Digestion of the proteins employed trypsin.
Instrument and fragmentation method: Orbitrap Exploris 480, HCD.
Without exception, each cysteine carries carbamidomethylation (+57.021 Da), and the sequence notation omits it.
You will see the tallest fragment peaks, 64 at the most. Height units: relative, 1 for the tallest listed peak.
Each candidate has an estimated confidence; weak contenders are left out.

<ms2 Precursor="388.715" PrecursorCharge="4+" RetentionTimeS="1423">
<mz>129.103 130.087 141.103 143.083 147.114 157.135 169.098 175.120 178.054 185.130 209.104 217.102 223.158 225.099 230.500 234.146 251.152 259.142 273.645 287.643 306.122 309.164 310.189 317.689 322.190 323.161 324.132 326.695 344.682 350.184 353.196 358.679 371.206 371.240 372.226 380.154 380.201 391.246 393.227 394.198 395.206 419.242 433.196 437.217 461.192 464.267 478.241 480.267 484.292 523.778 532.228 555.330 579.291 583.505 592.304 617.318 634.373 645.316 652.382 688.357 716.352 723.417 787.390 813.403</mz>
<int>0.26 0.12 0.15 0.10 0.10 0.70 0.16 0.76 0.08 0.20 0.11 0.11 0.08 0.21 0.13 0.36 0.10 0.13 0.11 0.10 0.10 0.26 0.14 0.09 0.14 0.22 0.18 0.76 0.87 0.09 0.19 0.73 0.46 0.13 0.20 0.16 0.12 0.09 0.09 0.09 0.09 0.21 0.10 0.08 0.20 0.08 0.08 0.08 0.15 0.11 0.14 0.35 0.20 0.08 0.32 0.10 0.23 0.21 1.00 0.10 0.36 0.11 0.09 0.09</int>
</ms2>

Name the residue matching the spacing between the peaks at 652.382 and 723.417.
The interval measures 71.035 and matches alanine (A), residue mass 71.037.

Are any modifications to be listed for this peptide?
No modification to report.

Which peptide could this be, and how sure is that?
LAAIHADHAPAIHSK
Reliability: secure, 99%
Alternative assignments: none found

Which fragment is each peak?
652.38 = y6 | 326.70 = y6++ | 157.14 = a2 | 371.21 = y3 | 234.15 = y2 | 555.33 = y5 | 592.30 = y11++ | 129.10 = y1-H2O | 634.37 = y6-H2O | 419.24 = int. PAIH | 185.13 = b2 | 461.19 = int. HADH | 353.20 = y3-H2O | 324.13 = int. HAD | 484.29 = y4 | 322.19 = int. AIH | 130.09 = y1-NH3 | 723.42 = y7 | 523.78 = y10++ | 147.11 = y1 | 393.23 = int. AAIH | 317.69 = y6-H2O++ | 395.21 = y11+++ | 480.27 = y14+++ | 437.22 = int. IHAD

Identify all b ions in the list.
b2.

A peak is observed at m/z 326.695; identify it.
m/z 326.695: y6++, the last 6 residues (PAIHSK), charge 2+.